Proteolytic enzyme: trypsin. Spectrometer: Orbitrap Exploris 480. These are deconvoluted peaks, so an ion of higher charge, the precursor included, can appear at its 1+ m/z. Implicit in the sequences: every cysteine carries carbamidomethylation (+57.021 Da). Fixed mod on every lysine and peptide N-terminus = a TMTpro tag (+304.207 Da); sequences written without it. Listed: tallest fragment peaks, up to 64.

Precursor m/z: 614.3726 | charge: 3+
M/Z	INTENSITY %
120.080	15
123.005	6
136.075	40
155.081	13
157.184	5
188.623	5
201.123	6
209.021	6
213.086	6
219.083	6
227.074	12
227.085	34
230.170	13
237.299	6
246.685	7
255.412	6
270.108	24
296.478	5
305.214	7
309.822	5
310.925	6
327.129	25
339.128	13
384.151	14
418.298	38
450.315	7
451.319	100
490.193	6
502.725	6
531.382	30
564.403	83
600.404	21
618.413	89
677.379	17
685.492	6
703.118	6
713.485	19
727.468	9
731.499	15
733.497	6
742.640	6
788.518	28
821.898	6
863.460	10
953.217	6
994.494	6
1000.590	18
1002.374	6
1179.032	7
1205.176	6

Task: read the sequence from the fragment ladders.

Taking the precursor at m/z 614.3726 with its charge of 3+, we get a neutral mass of 1840.096 Da.

From the C-terminus, the y series, with water plus one proton (19.018) as its origin:
y1 451.319: +432.301 = K(+304.21)
y2 564.403: +113.084 = L/I
y3 727.468: +163.065 = Y
Last y ion to MH+: 1113.64 = a gap, left open

Series: b; read from: N-terminus; start: a proton (1.007):
b1 418.298: +417.291 = L/I with the terminal +304.21
b2 531.382: +113.084 = L/I
b3 618.413: +87.031 = S
b4 731.499: +113.086 = L/I
b5 788.518: +57.019 = G
b7 1000.590: +212.072 = a gap that fits D + P (order open)

Across the two ladders, b 1000.590 to the complement of y 727.468: 114.05 = N

Together the steps give LLSLG<gap 212.072>NYLK, with each open stretch written as its mass. Mass does not tell L from I, so L stands for either.

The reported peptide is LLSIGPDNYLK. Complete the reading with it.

212.072 Da is PD, whose residues add up to 212.080.
Total: 1840.096 Da calculated, 1840.096 Da from the precursor.

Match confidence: confident, 99%
Annotated peaks: 136.075 -> imm Y; 155.081 -> internal GP; 201.123 -> internal LS; 213.086 -> internal PD; 270.108 -> internal GPD; 305.214 -> tag ion; 327.129 -> internal PDN; 384.151 -> internal GPDN; 418.298 -> b1; 451.319 -> y1; 490.193 -> internal PDNY; 531.382 -> b2; 564.403 -> y2; 600.404 -> b3-H2O; 618.413 -> b3; 713.485 -> b4-H2O; 727.468 -> y3; 731.499 -> b4; 788.518 -> b5; 1000.590 -> b7